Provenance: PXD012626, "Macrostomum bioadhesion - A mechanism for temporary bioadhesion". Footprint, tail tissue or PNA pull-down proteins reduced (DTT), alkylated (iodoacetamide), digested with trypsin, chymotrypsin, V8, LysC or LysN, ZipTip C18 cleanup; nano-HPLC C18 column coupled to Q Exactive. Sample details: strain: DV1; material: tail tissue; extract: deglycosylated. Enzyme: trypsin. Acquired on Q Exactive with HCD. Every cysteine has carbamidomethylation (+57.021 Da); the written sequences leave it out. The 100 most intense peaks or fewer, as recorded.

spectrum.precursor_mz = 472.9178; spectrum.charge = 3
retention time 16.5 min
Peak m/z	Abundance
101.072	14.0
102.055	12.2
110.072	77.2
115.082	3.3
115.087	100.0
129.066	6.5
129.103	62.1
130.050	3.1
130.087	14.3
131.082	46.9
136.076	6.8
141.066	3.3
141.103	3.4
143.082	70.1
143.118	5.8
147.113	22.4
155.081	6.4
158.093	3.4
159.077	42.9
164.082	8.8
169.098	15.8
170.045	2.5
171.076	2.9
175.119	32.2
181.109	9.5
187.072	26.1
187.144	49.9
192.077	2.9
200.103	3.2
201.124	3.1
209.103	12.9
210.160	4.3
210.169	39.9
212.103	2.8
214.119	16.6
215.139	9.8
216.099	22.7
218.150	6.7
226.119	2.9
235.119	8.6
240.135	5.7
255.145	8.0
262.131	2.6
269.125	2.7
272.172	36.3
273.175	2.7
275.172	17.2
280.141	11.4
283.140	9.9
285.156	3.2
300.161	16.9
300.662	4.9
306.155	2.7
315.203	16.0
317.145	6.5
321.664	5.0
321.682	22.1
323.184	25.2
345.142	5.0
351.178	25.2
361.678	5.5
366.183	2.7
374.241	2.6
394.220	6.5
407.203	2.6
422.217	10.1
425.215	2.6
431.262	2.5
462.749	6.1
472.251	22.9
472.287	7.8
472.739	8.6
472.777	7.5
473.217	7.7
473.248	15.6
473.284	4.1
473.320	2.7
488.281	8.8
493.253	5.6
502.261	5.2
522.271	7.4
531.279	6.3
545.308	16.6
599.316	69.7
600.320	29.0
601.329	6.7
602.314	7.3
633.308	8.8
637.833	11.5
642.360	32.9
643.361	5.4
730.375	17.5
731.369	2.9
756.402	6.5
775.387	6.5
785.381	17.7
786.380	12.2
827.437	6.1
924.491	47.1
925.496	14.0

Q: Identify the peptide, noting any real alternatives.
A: AAAAAHPANPGGGVGAK, probability 0.99

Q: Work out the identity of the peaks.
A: 110.072 immonium H | 115.087 a_2 | 129.103 y_1-H2O | 130.087 y_1-NH3 | 143.082 b_2 | 147.113 y_1 | 201.124 y_2-NH3 | 212.103 internal PGG | 214.119 b_3 | 218.150 y_2 | 269.125 internal NPG | 275.172 y_3 | 280.141 internal AAH | 283.140 internal PAN | 285.156 b_4 | 306.155 internal AHP | 321.682 y_8++ | 351.178 internal AAAH | 374.241 y_4 | 425.215 internal PGGGVG | 431.262 y_5 | 462.749 y_11++ | 488.281 y_6 | 493.253 b_6 | 531.279 y_12++ | 545.308 y_7 | 602.314 y_14++ | 637.833 y_15++ | 642.360 y_8 | 643.361 y_8 M+1 | 756.402 y_9 | 775.387 b_9 | 827.437 y_10 | 924.491 y_11 | 925.496 y_11 M+1
Another precursor seems to contribute: SAGEPTEPR [z=2] - 159.077 b_2 | 175.119 y_1 | 216.099 b_3 | 272.172 y_2 | 345.142 b_4 | 502.261 y_4 | 599.316 y_5 | 785.381 y_7